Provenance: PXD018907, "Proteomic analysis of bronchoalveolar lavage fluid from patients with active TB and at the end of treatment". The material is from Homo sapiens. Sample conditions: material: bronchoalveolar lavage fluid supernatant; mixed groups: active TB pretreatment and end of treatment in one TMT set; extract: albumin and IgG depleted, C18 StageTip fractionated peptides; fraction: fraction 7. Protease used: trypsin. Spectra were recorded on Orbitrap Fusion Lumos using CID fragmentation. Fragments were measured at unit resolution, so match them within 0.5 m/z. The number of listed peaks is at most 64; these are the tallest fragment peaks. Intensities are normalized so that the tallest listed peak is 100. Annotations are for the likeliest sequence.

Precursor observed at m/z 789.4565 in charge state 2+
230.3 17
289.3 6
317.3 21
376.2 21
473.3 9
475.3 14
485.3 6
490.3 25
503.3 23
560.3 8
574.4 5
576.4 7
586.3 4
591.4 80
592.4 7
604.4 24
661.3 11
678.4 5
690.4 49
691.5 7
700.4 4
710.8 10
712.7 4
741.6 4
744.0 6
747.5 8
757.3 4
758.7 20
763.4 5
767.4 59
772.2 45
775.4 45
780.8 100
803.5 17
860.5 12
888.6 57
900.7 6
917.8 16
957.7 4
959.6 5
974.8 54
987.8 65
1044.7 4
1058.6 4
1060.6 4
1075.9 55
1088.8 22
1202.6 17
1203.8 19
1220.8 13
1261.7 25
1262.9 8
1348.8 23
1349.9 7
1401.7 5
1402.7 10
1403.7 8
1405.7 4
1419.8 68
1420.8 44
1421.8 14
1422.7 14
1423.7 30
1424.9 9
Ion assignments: 289.3 [a_1] | 317.3 [b_1] | 376.2 [y_1] | 473.3 [y_2-NH3] | 475.3 [a_2] | 485.3 [b_2-H2O] | 490.3 [y_2] | 503.3 [b_2] | 574.4 [y_3-NH3] | 576.4 [a_3] | 586.3 [b_3-H2O] | 591.4 [y_3] | 592.4 [y_3 13C] | 604.4 [b_3] | 661.3 [b_4] | 690.4 [y_4] | 691.5 [y_4 13C] | 747.5 [a_5] | 757.3 [b_5-H2O] | 775.4 [b_5] | 780.8 [prec-H2O^2] | 803.5 [y_5] | 860.5 [a_6] | 888.6 [b_6] | 900.7 [y_6-NH3] | 917.8 [y_6] | 957.7 [y_7-NH3] | 959.6 [a_7] | 974.8 [y_7] | 987.8 [b_7] | 1058.6 [y_8-NH3] | 1060.6 [a_8] | 1075.9 [y_8] | 1202.6 [b_9] | 1261.7 [y_9] | 1262.9 [y_9 13C]
Top hit: (tmt)-SWTGNLVTNK(tmt) - almost certain
Molecular formula: C65[13C]8H118N16[15N]2O20
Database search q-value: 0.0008
Precursor neutral mass: 1576.898 Da
Order taken from the database: none